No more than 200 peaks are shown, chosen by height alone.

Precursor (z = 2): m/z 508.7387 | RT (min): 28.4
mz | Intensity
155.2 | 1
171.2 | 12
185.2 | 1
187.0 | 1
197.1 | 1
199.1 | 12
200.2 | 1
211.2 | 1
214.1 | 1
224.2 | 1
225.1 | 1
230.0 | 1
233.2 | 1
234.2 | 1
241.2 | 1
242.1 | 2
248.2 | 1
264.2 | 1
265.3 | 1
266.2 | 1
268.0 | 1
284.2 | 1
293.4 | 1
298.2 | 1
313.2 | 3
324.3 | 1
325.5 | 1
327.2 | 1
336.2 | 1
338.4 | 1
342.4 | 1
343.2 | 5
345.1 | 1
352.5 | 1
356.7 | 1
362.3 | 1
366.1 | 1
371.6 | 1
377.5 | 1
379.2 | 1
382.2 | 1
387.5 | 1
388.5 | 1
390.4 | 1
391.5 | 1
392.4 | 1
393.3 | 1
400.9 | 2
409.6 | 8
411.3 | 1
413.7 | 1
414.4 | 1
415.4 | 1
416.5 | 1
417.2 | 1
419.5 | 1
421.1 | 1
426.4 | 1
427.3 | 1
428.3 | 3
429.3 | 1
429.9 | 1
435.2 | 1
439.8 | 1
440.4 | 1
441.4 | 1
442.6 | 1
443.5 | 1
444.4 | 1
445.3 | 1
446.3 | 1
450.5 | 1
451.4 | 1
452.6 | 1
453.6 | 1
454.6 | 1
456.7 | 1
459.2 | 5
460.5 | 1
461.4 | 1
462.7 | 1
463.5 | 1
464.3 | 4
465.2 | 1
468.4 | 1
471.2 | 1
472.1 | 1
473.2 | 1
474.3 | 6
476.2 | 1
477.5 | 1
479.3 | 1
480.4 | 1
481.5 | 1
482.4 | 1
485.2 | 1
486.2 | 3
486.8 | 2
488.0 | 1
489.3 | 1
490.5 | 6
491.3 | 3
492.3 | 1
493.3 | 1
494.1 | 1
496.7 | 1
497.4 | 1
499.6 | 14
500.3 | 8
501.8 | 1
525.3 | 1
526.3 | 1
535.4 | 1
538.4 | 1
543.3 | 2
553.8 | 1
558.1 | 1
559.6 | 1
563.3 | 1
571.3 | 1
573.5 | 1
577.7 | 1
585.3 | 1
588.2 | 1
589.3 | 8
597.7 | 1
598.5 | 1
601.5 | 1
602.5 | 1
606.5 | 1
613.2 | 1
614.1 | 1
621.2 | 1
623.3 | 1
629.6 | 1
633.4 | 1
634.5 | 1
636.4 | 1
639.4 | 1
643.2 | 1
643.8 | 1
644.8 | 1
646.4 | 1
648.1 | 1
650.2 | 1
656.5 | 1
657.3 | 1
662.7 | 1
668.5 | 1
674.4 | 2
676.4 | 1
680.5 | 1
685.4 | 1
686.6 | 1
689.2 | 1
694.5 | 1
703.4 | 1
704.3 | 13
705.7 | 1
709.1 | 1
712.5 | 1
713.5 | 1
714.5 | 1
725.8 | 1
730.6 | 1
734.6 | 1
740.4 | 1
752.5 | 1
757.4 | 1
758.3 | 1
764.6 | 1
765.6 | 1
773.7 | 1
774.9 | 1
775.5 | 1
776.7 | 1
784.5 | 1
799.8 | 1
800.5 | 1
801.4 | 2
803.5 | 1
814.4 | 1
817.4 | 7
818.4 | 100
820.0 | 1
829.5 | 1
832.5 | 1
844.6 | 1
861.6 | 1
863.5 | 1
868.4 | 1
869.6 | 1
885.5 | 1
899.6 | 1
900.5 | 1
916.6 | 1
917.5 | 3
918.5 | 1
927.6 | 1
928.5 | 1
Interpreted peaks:
- y(2)+ +GR[Label:13C(6)15N(4)], 242.1
- y(3)+ +T, 343.2
- y(4)+ +M, 474.3
- y(5)+ +D, 589.3
- y(6)+ +D, 704.3
- y(7)+ +N, 818.4
- y(7)++, 409.6
- y(8)+ +V, 917.5
- y(8)++, 459.2
- b(2)+ +VV, 199.1
- b(3)+ +N, 313.2
- b(4)+ +D, 428.3
- b(5)+ +D, 543.3
- y(7)-NH3+, 801.4
- y(7)-H2O++, 400.9
- a(2)+, 171.2
- precursor-H2O++, 499.6
- b(4)+ isotope, 429.3
- y(8)+ isotope, 918.5
Plausible peptides:
1) VVNDDMTGR[Label:13C(6)15N(4)] - 99%
Modifications: a heavy SILAC label on R9; Elemental formula: C33[13C]6H67N9[15N]4O16S; Calculated mass: 1015.4632 Da; Error: -0.4 ppm; Explained intensity: 67%; Cleavages seen: 7 of 8; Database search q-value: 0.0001; Protein match: Protein/nucleic acid deglycase HchA (hchA, A6QEK3); Residues: 250-258; Species: Staphylococcus aureus

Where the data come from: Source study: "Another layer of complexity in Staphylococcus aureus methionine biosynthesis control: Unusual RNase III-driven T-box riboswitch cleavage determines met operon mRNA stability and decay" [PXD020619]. Taxonomy: Staphylococcus aureus subsp. aureus str. Newman. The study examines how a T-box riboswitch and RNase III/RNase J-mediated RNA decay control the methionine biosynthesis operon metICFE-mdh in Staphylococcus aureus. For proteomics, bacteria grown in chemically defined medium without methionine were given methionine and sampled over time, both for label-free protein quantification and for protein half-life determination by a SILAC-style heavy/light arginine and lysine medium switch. Digestion enzyme: trypsin. Precursors were fragmented using CID. MS2 resolution: low (0.5 m/z tolerance).